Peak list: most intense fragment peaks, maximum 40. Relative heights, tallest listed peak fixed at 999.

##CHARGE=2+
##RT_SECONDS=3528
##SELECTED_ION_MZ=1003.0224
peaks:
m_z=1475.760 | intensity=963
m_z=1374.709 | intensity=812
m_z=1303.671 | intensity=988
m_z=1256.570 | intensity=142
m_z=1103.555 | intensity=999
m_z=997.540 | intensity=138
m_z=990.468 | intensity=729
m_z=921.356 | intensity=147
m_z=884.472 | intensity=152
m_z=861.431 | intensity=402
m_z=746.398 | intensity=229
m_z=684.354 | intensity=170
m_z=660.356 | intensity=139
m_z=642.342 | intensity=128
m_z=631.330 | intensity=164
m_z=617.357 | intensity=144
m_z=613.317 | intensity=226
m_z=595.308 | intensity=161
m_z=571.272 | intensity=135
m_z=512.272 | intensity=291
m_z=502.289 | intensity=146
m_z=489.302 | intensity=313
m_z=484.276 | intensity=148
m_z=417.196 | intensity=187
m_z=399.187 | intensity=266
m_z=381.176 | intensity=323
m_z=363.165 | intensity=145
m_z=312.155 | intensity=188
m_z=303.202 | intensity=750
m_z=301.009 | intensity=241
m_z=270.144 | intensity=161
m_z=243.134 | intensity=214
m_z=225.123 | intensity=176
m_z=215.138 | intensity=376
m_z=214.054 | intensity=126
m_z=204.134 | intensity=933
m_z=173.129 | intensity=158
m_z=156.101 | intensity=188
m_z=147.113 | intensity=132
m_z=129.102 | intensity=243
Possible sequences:
1) EISSLTAK[Lactyl]LEDEQSVVGK	highly likely
Modifications: lactylation on K8
Formula: C85H145N21O34
Precursor error: +2.0 ppm
Explained intensity: 79%
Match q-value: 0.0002
Fragment ions:
* 129.102 = y1-H2O
* 147.113 = y1
* 204.134 = y2
* 215.138 = a2
* 225.123 = b2-H2O
* 243.134 = b2
* 303.202 = y3
* 312.155 = b3-H2O
* 399.187 = b4-H2O
* 417.196 = b4
* 489.302 = y5
* 512.272 = b5-H2O
* 613.317 = b6-H2O
* 617.357 = y6
* 631.330 = b6
* 684.354 = b7-H2O
* 746.398 = y7
* 861.431 = y8
* 884.472 = b8-H2O
* 990.468 = y9
* 1103.555 = y10
* 1303.671 = y11
* 1374.709 = y12
* 1475.760 = y13

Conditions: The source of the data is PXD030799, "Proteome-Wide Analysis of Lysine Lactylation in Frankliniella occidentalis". The sample under study is from Frankliniella sp. BIOUG14947-G11. The sample: material: whole insect; extract: anti-lactyllysine immunoaffinity enrichment. Digestion protease: trypsin. Instrument = Q Exactive HF; fragmentation = HCD.